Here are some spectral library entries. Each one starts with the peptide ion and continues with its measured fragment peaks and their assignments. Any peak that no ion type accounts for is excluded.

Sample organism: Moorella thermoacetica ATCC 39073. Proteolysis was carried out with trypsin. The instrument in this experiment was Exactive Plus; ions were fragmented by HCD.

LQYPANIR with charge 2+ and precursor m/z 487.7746
m/z: 70.066 h: 87 id: imm. P
m/z: 84.045 h: 6 id: imm. Q-NH3
m/z: 86.097 h: 100 id: imm. L/I
m/z: 101.071 h: 3 id: imm. Q
m/z: 112.087 h: 9 id: imm. R-NH3
m/z: 136.076 h: 20 id: imm. Y
m/z: 157.108 h: 3 id: y1-H2O+
m/z: 158.092 h: 17 id: y1-NH3+
m/z: 175.119 h: 38 id: y1+
m/z: 214.154 h: 2 id: a2+
m/z: 225.123 h: 10 id: b2-NH3+
m/z: 242.149 h: 31 id: b2+
m/z: 285.671 h: 7 id: y5++
m/z: 332.160 h: 2 id: int(YPA)
m/z: 473.284 h: 2 id: y4+
m/z: 570.335 h: 25 id: y5+
m/z: 733.397 h: 20 id: y6+
m/z: 844.432 h: 2 id: y7-NH3+
P(correct): 95%

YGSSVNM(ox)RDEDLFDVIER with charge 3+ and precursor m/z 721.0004
m/z: 158.092 h: 8 id: y1-NH3+
m/z: 175.119 h: 76 id: y1+
m/z: 193.097 h: 36 id: a2+
m/z: 221.092 h: 81 id: b2+
m/z: 287.134 h: 8 id: y2-NH3+
m/z: 290.113 h: 10 id: b3-H2O+
m/z: 304.161 h: 11 id: y2+
m/z: 308.124 h: 18 id: b3+
m/z: 377.145 h: 13 id: b4-H2O+
m/z: 400.222 h: 7 id: y3-NH3+
m/z: 417.245 h: 25 id: y3+
m/z: 516.313 h: 90 id: y4+
m/z: 631.341 h: 73 id: y5+
m/z: 635.751 h: 8 id: b11++
m/z: 703.850 h: 7 id: y11++
m/z: 704.350 h: 8 id: y11++ 13C
m/z: 778.408 h: 71 id: y6+
m/z: 802.388 h: 46 id: y13-CH4SO++
m/z: 834.386 h: 38 id: y13++
m/z: 851.922 h: 29 id: y14-CH4SO++
m/z: 883.922 h: 17 id: y14++
m/z: 891.494 h: 53 id: y7+
m/z: 895.438 h: 37 id: y15-CH4SO++
m/z: 927.438 h: 30 id: y15++
m/z: 938.954 h: 59 id: y16-CH4SO++
m/z: 961.948 h: 14 id: y16-H2O++
m/z: 967.464 h: 100 id: y17-CH4SO++
m/z: 970.951 h: 38 id: y16++
m/z: 990.458 h: 13 id: y17-H2O++
m/z: 999.463 h: 67 id: y17++
m/z: 1006.519 h: 19 id: y8+
m/z: 1135.566 h: 15 id: y9+
m/z: 1250.589 h: 8 id: y10+
m/z: 1270.499 h: 10 id: b11+
P(correct): 99%

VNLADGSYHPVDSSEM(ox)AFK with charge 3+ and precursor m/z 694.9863
m/z: 147.113 h: 8 id: y1+
m/z: 183.112 h: 4 id: y3++
m/z: 186.123 h: 25 id: a2+
m/z: 197.092 h: 21 id: b2-NH3+
m/z: 200.139 h: 13 id: int(NL-CO)
m/z: 214.118 h: 100 id: b2+
m/z: 228.134 h: 8 id: int(NL)
m/z: 294.181 h: 9 id: y2+
m/z: 299.171 h: 4 id: int(NLA)
m/z: 301.128 h: 4 id: int(YH)
m/z: 310.174 h: 3 id: b3-NH3+
m/z: 327.202 h: 18 id: b3+
m/z: 365.218 h: 6 id: y3+
m/z: 445.182 h: 5 id: int(GSYH)
m/z: 448.257 h: 4 id: y4-CH4SO+
m/z: 512.251 h: 4 id: y4+
m/z: 563.756 h: 3 id: y10++
m/z: 600.286 h: 3 id: y11-CH4SO++
m/z: 623.280 h: 5 id: y5-H2O+
m/z: 632.280 h: 7 id: y11++
m/z: 728.324 h: 3 id: y6+
m/z: 751.359 h: 5 id: y7-CH4SO+
m/z: 753.842 h: 7 id: y14-CH4SO++
m/z: 785.843 h: 12 id: y14++
m/z: 786.358 h: 3 id: b15++
m/z: 811.358 h: 12 id: y15-CH4SO++
m/z: 815.357 h: 7 id: y7+
m/z: 843.355 h: 17 id: y15++
m/z: 846.875 h: 13 id: y16-CH4SO++
m/z: 866.384 h: 4 id: y8-CH4SO+
m/z: 878.876 h: 19 id: y16++
m/z: 903.419 h: 7 id: y17-CH4SO++
m/z: 930.381 h: 7 id: y8+
m/z: 935.418 h: 9 id: y17++
m/z: 992.439 h: 3 id: y18++
m/z: 1062.508 h: 35 id: y10-CH4SO+
m/z: 1126.507 h: 42 id: y10+
m/z: 1199.572 h: 3 id: y11-CH4SO+
m/z: 1263.575 h: 4 id: y11+
P(correct): 99%

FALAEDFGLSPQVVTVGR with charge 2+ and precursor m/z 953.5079
m/z: 143.117 h: 6 id: int(GL-CO)
m/z: 157.133 h: 7 id: int(AL-CO)
m/z: 171.112 h: 2 id: int(GL)
m/z: 173.092 h: 2 id: int(AE-CO)
m/z: 173.128 h: 5 id: int(LS-CO)
m/z: 175.118 h: 18 id: y1+
m/z: 185.128 h: 15 id: int(AL)
m/z: 191.117 h: 14 id: a2+
m/z: 200.139 h: 2 id: int(QV-CO)
m/z: 201.086 h: 8 id: int(AE)
m/z: 201.123 h: 6 id: int(LS)
m/z: 219.112 h: 53 id: b2+
m/z: 226.118 h: 6 id: int(PQ)
m/z: 228.133 h: 3 id: int(QV)
m/z: 232.139 h: 27 id: y2+
m/z: 256.165 h: 6 id: int(ALA)
m/z: 258.143 h: 4 id: int(GLS)
m/z: 314.169 h: 2 id: int(LAE)
m/z: 316.112 h: 9 id: int(AED)
m/z: 320.124 h: 2 id: int(DFG)
m/z: 325.186 h: 7 id: int(PQV)
m/z: 331.207 h: 10 id: y3+
m/z: 332.196 h: 34 id: b3+
m/z: 375.239 h: 4 id: a4+
m/z: 385.207 h: 5 id: int(ALAE)
m/z: 403.232 h: 9 id: b4+
m/z: 415.232 h: 2 id: y4-NH3+
m/z: 424.254 h: 5 id: int(PQVV)
m/z: 429.198 h: 9 id: int(LAED)
m/z: 432.255 h: 34 id: y4+
m/z: 531.323 h: 21 id: y5+
m/z: 629.292 h: 5 id: b6-H2O+
m/z: 630.397 h: 8 id: y6+
m/z: 647.298 h: 7 id: b6+
m/z: 758.456 h: 4 id: y7+
m/z: 833.373 h: 3 id: b8-H2O+
m/z: 851.395 h: 3 id: b8+
m/z: 855.501 h: 90 id: y8+
m/z: 924.530 h: 2 id: y9-H2O+
m/z: 942.532 h: 100 id: y9+
m/z: 1055.619 h: 24 id: y10+
m/z: 1112.639 h: 81 id: y11+
m/z: 1259.708 h: 42 id: y12+
m/z: 1357.707 h: 2 id: y13-NH3+
m/z: 1374.734 h: 43 id: y13+
m/z: 1485.765 h: 4 id: y14-H2O+
m/z: 1486.772 h: 4 id: y14-H2O+ 13C
m/z: 1503.772 h: 28 id: y14+
m/z: 1574.810 h: 18 id: y15+
P(correct): 99%

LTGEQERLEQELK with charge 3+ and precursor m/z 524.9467
m/z: 129.102 h: 78 id: y1-H2O+
m/z: 130.087 h: 33 id: y1-NH3+
m/z: 147.113 h: 56 id: y1+
m/z: 187.144 h: 56 id: a2+
m/z: 197.129 h: 14 id: b2-H2O+
m/z: 215.139 h: 29 id: b2+
m/z: 242.186 h: 8 id: y2-H2O+
m/z: 260.197 h: 41 id: y2+
m/z: 371.233 h: 8 id: y3-H2O+
m/z: 586.820 h: 14 id: y9++
m/z: 651.335 h: 7 id: y10++
m/z: 679.849 h: 100 id: y11++
m/z: 721.372 h: 7 id: y12-H2O++
m/z: 721.865 h: 8 id: y12-NH3++
m/z: 730.374 h: 94 id: y12++
m/z: 1313.639 h: 8 id: b11+
P(correct): 99%